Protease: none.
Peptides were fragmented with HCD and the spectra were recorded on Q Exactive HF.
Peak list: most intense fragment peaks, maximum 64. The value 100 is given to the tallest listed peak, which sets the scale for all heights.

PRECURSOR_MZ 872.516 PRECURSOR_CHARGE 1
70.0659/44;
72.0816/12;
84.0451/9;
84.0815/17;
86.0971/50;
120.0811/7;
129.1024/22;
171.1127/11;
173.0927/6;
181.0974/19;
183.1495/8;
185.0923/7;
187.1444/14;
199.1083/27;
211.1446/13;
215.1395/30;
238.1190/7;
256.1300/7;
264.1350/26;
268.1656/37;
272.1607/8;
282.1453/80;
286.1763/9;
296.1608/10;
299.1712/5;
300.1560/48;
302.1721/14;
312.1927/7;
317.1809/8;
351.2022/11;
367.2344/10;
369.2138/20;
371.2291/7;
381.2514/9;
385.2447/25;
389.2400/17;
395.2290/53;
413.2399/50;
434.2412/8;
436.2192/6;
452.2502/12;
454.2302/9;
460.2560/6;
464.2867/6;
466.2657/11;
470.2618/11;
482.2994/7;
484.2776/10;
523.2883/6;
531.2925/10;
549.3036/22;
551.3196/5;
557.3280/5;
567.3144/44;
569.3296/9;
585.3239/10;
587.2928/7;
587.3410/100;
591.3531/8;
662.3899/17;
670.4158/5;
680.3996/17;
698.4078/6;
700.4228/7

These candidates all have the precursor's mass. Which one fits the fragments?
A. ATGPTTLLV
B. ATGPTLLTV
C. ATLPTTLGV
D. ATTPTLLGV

Which one? C, ATLPTTLGV. Count of matched b and y ions: 2 for A, 2 for B, 8 for C and 4 for D.

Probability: 0.99
Peak assignments:
70.0659	imm(P)
72.0816	imm(V)
86.0971	imm(L/I)
173.0927	b2
272.1607	internal TLG
282.1453	internal PTT-H2O
286.1763	b3
300.1560	internal PTT
312.1927	internal TLP
371.2291	y4-H2O
389.2400	y4
413.2399	internal TLPT
466.2657	b5-H2O
470.2618	internal PTTLG
484.2776	b5
557.3280	a6
567.3144	b6-H2O
569.3296	y6-H2O
585.3239	b6
587.3410	y6
670.4158	a7
680.3996	b7-H2O
698.4078	b7
700.4228	y7